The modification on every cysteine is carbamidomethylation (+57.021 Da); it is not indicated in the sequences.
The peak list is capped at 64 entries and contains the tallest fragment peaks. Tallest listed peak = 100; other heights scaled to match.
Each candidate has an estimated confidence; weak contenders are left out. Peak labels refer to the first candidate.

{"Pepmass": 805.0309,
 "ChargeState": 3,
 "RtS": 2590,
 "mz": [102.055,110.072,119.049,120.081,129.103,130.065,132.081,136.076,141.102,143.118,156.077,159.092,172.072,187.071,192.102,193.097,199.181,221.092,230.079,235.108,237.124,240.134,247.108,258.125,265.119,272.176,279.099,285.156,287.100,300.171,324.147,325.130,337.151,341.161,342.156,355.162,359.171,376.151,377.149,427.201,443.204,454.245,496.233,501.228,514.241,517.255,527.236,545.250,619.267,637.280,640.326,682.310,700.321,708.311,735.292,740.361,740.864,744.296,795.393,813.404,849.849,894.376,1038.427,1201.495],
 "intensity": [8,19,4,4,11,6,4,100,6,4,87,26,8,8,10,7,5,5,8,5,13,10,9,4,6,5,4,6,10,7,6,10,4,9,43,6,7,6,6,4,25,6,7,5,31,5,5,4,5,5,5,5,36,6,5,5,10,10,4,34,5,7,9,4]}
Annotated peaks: {"136.076": "imm(Y)", "156.077": "y1", "342.156": "y2", "700.321": "y5", "813.404": "y6", "514.241": "y4", "159.092": "imm(W)", "443.204": "y3", "110.072": "imm(H)", "237.124": "a2", "287.100": "int(DNG)", "744.296": "b14++", "247.108": "b2-H2O", "341.161": "int(WAT-H2O)", "1038.427": "b10", "230.079": "int(DN)", "187.071": "int(DA)", "172.072": "int(NG)", "102.055": "imm(E)", "300.171": "int(IW)", "894.376": "b8", "359.171": "int(WAT)", "193.097": "int(GY-CO)", "496.233": "y4-H2O", "285.156": "int(NGI)", "708.311": "b6", "324.147": "y2-H2O", "376.151": "b3-H2O", "265.119": "b2", "735.292": "b14-H2O++", "272.176": "int(IW-CO)", "221.092": "int(GY)", "682.310": "y5-H2O", "637.280": "b5", "619.267": "b5-H2O", "279.099": "int(YD)", "258.125": "int(WA)", "545.250": "int(WATW)", "1201.495": "b11", "795.393": "y6-H2O"}
Candidate: YTEKDAGESGYDNGIIWATWH
How sure: near certain
Theoretical neutral mass: 2412.0659 Da
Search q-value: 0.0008

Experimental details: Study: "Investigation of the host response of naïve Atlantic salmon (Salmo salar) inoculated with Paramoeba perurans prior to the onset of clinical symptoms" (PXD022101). The sample comes from Salmo salar. Recorded for this sample: material: blood serum. Digestion enzyme: trypsin. Which instrument and fragmentation? Q Exactive and HCD.